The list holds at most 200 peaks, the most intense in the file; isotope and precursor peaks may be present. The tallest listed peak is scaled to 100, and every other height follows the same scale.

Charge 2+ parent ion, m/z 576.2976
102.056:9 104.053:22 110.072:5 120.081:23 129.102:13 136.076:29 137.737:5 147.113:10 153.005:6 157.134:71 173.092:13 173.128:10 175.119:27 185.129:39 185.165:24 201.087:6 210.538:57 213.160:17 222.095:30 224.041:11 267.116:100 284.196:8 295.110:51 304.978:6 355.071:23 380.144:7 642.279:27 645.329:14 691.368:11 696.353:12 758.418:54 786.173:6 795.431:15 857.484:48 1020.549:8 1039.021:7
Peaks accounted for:
- 175.12: y1
- 645.33: y5
- 758.42: y6
- 857.48: y7
- 1020.55: y8
- 295.11: b2
- 267.12: a2
- 185.17: int(VL-CO)
- 213.16: int(VL)
- 104.05: imm(M)
- 136.08: imm(Y)
Suggested sequence: MYVLNQLDR 99%
Mods: none; Elemental formula: C50H82N14O15S; Monoisotopic mass: 1150.5805 Da; Mass error: +0.1 ppm; Share of listed intensity explained: 48%; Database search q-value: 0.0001; Protein match: Surfactin synthase subunit 2 (srfAB, Q04747); Order taken from the database: N5-D8

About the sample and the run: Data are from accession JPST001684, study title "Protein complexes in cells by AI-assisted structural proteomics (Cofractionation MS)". The origin of the sample is Bacillus subtilis subsp. subtilis str. 168. The sample: strain: 168. Digestion of the proteins employed trypsin. The instrument was Q Exactive.